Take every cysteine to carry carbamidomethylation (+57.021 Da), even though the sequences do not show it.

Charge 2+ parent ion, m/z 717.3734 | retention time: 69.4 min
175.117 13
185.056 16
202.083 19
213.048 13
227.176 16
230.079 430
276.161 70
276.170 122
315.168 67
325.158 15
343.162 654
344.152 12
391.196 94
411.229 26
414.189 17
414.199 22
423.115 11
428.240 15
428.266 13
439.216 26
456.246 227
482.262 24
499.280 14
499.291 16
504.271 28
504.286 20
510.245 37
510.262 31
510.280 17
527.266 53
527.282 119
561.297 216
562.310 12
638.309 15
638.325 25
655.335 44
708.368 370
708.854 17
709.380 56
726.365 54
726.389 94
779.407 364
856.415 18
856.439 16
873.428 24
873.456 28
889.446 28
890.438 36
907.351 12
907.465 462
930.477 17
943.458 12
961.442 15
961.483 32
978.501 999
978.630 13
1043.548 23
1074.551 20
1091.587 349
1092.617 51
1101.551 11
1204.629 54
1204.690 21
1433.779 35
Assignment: DNLLAQAFGIDTR, probability 99%
Theoretical neutral mass: 1432.7310 Da
Precursor error: +0.8 ppm
Matched intensity: 87%
Bond coverage: 11 of 12
Measured neutral mass: 1432.732 Da
Annotated peaks:
175.117  y1
202.083  a2
213.048  b2-17
227.176  int(LL)
230.079  b2
276.170  y2
315.168  a3
343.162  b3
391.196  y3
439.216  b4-17
456.246  b4
499.291  a5
504.271  y4
510.262  b5-17
527.282  b5
561.297  y5
638.309  b6-17
655.335  b6
708.368  y6
708.854  p-17^2
726.389  b7
779.407  y7
856.415  b8-17
873.456  b8
889.446  y8-18
890.438  y8-17
907.465  y8
930.477  b9
961.483  y9-17
978.501  y9
1043.548  b10
1074.551  y10-17
1091.587  y10
1204.690  y11

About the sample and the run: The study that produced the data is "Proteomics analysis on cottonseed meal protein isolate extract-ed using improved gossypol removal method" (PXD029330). Sampled organism(s): Gossypium hirsutum. Recorded for this sample: material: cottonseed meal protein isolate; treatment: gossypol removal (phosphoric acid in ethanol). Protease for the digest: trypsin. Data were collected on TripleTOF 6600.